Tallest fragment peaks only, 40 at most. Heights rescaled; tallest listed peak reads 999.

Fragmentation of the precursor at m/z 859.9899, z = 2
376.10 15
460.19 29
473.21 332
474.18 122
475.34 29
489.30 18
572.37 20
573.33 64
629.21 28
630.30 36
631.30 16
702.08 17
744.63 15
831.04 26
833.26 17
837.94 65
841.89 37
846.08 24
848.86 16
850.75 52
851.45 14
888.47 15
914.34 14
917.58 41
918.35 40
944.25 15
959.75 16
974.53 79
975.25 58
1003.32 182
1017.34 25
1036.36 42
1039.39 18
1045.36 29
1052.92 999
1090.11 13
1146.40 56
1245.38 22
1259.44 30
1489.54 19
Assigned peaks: 460.19: b2 | 473.21: y8 2+ | 630.30: y11 2+ | 850.75: p-H2O 2+ | 1017.34: b7 | 1045.36: y9 | 1245.38: b9 | 1259.44: y11
Peptide matches: {"(+229.16)-TELTTLEEVLSVR": "99%"}
Modifications: a TMT 6/10/11-plex tag on the N-terminus | Mass error: -0.7 ppm | Intensity explained: 21% | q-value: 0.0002 | Organism: Mus musculus

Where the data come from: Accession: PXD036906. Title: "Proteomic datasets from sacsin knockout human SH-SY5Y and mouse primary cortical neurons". The biological source of the sample is Mus musculus. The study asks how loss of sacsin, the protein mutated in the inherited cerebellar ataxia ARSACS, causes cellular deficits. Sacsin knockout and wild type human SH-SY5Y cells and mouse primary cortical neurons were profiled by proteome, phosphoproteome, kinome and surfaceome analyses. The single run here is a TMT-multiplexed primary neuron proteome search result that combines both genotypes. The sample was digested using trypsin. The peptide ions were fragmented by CID. Fragment masses are of low resolution, good to about 0.5 m/z.